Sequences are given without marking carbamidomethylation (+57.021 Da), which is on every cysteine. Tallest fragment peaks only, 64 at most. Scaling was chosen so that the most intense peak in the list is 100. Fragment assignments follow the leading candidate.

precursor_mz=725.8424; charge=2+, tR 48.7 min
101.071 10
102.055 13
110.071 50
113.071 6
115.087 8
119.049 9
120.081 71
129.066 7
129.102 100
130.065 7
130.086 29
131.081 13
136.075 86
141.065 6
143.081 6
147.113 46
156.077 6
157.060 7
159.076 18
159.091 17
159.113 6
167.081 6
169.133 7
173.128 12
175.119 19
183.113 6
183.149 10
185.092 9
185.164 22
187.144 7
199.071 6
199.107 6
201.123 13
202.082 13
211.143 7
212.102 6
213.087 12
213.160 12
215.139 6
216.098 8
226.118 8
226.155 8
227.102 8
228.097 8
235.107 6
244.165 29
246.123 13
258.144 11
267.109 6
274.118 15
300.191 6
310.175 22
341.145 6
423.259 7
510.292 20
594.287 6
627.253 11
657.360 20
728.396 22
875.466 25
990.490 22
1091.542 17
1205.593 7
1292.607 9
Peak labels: 120.081 imm F | 129.102 y1-H2O | 130.086 y1-NH3 | 131.081 a2 | 136.075 imm Y | 141.065 b2-H2O | 147.113 y1 | 159.076 b2 | 173.128 internal SL-CO | 183.113 internal SL-H2O | 201.123 internal SL | 202.082 internal SN | 216.098 internal NT | 228.097 b3-H2O | 235.107 internal FS | 310.175 y2 | 423.259 y3 | 510.292 y4 | 594.287 y10-H2O++ | 657.360 y5 | 728.396 y6 | 875.466 y7 | 990.490 y8 | 1091.542 y9 | 1205.593 y10 | 1292.607 y11
Putative peptide: ASSNTDFAFSLYK [secure, 99%]
Mods: none | Neutral mass: 1449.670 Da | Specificity: one end was not made by the enzyme

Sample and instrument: Enzymatic digestion was performed using trypsin. Acquisition instrument: Q Exactive HF-X.